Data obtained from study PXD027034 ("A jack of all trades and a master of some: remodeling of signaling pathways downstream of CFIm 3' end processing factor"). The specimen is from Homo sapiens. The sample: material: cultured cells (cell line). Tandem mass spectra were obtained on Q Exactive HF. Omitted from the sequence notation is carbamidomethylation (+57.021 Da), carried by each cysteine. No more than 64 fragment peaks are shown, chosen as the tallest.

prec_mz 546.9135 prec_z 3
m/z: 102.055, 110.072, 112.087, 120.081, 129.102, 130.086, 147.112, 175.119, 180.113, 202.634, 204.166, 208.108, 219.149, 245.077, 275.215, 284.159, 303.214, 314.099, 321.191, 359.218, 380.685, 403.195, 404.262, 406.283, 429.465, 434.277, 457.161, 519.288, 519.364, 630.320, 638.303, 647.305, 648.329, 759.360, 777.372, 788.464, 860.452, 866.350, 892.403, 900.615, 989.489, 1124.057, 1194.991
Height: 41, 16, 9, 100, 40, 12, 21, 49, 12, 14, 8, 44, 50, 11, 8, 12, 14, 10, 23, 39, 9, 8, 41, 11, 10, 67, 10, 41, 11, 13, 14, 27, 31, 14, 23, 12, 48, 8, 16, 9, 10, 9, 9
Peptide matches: no peptide assigned
Neutral mass: 1637.719 Da